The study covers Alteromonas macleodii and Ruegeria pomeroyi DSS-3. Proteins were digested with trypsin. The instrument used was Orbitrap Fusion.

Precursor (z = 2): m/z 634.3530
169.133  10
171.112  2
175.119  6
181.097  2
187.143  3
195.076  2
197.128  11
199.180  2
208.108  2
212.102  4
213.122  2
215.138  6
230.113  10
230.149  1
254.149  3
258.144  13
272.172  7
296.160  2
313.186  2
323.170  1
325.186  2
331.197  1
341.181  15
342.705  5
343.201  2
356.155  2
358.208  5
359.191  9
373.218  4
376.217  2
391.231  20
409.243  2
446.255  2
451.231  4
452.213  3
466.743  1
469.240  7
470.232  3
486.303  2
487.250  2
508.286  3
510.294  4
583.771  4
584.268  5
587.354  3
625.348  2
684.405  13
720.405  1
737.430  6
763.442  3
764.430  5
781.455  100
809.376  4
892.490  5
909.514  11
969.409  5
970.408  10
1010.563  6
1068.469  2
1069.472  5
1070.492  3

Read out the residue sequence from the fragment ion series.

In neutral form, the 2+ precursor at m/z 634.3530 has a mass of 1266.691 Da.

y-ion series, C-terminus onward, starting at 19.018 (water plus a proton):
y1 175.119: +156.101 = R
y2 272.172: +97.053 = P
y3 373.218: +101.046 = T
y4 486.303: +113.085 = L/I
y5 587.354: +101.051 = T
y6 684.405: +97.051 = P
y7 781.455: +97.050 = P
y8 909.514: +128.059 = Q
y9 1010.563: +101.049 = T
Intact peptide (MH+) less the final y ion: 257.14 = a gap that could be A + W, or E + K, or R + T

b-ion ladder, read starting at the N-terminus, from a single proton (1.007):
b ion 258.144: +257.137 = a gap that could be E + K, or R + T
b ion 359.191: +101.047 = T
b ion 487.250: +128.059 = Q

Combined: [gap 257.137]TQPPTLTPR. These steps give only the mass of each gap. I and L are not distinguished.

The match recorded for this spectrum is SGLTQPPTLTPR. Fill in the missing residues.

257.137 = SGL (calculated 257.138)
Calculated mass 1266.693 Da; observed 1266.691 Da.

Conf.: very strong
Assignments:
mz,ion
781.455,y7
391.231,y7(2+)
341.181,b4-18
684.405,y6
258.144,b3
909.514,y8
230.113,internal TQ
359.191,b4
272.172,y2
469.240,b5-18
215.138,internal LT
1010.563,y9
175.119,y1
892.490,y8-17
342.705,y6(2+)
764.430,y7-17
212.102,internal TQ-18
510.294,internal PPTLT
373.218,y3
587.354,y5
763.442,y7-18
187.143,internal LT-28
171.112,internal GL
487.250,b5
446.255,y8-18(2+)
296.160,internal PPT
409.243,internal PPTL
625.348,precursor-18(2+)
486.303,y4
323.170,internal QPP
331.197,a4
230.149,a3
Probable co-eluting peptide: VPVC[+57.0215]GEDYLGR, 2+, precursor 632.80. Ions: b2 197.128, y4 508.286, y7 809.376, y8 969.409, y9 1068.469